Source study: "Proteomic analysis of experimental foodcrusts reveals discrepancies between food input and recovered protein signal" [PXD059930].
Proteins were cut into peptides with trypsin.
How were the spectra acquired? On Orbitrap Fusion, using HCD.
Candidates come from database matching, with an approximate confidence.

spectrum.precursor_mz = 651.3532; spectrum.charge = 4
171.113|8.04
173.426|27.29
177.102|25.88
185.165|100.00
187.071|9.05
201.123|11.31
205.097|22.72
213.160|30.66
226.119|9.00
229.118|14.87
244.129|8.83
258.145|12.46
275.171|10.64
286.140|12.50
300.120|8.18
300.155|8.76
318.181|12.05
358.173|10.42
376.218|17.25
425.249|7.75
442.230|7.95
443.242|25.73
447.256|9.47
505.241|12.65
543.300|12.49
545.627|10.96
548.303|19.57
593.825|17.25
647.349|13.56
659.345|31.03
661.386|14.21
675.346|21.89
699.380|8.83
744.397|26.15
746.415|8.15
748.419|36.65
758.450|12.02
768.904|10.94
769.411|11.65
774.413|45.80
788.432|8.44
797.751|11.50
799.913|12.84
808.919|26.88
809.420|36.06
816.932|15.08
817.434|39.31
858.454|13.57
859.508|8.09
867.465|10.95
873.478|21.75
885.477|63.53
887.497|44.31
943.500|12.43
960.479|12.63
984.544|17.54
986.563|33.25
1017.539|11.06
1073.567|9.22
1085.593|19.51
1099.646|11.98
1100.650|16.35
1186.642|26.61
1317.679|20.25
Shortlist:
* VINDKFGIVEGLMTTVHSITATQK [99%]
Formula: C115H192N30O36S
Mass error: +0.0 ppm
Explained intensity: 76%
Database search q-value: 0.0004
Protein: Glyceraldehyde-3-phosphate dehydrogenase (A3FMH0)
Location: 165-188
Organism: Beta vulgaris
Observed mass: 2601.384 Da
Peak assignments:
  171.113 internal-GI
  177.102 internal-FG-CO
  185.165 a2
  187.071 internal-EG
  201.123 internal-TV
  205.097 internal-FG
  213.160 b2
  229.118 internal-VE
  244.129 internal-DK
  258.145 y2-NH3
  275.171 y2
  286.140 internal-VEG
  300.155 internal-EGL
  318.181 internal-FGI
  358.173 internal-NDK
  376.218 y3
  442.230 b4
  443.242 y8++
  447.256 y4
  505.241 internal-NDKF
  543.300 y10++
  548.303 y5
  593.825 y11++
  659.345 y12++
  661.386 y6
  699.380 b6-H2O
  744.397 y14++
  746.415 a7
  748.419 y7
  774.413 b7
  799.913 y15-H2O++
  808.919 y15++
  809.420 y15++ isotope
  858.454 y16++
  859.508 a8
  867.465 y8-H2O
  885.477 y8
  887.497 b8
  943.500 y18++
  984.544 y9
  986.563 b9
  1085.593 y10
  1186.642 y11
  1317.679 y12